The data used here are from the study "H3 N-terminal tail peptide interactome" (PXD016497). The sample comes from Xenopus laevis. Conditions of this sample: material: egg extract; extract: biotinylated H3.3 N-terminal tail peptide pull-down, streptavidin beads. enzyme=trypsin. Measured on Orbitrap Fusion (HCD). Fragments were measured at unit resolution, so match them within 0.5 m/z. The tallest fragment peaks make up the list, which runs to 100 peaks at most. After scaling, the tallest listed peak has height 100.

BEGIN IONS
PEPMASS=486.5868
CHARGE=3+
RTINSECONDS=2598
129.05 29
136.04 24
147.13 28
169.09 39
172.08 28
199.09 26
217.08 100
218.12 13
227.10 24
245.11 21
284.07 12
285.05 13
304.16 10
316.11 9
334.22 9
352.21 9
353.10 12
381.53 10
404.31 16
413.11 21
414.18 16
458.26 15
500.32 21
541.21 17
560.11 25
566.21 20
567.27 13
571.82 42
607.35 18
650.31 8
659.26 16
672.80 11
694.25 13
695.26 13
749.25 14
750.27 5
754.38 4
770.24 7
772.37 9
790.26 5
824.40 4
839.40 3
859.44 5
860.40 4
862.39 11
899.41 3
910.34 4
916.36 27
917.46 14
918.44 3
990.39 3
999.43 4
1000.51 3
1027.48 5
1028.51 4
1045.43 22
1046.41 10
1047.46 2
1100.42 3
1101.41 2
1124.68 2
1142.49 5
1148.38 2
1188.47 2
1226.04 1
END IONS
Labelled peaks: 147.13 y1 +K; 560.11 y4 +FHE; 659.26 y5 +V; 772.37 y6 +L; 859.44 y7 +S; 916.36 y8 +G; 1142.49 y10 +PE; 571.82 y10++; 381.53 y10+++; 607.35 y11++ +A; 245.11 b2 +ML; 316.11 b3 +A; 129.05 y1-H2O; 754.38 y6-H2O; 899.41 y8-NH3; 227.10 b2-H2O; 217.08 a2; 413.11 y3 or b4; 1045.43 y9 or b10; 917.46 y8 13C
Ranked matches:
#1 MLAPEGSLVFHEK: 0.99
PTMs: none
Elemental formula: C66H104N16O19S
Calculated mass: 1456.7384 Da
Intensity explained: 48%
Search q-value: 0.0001
Measured neutral mass: 1456.739 Da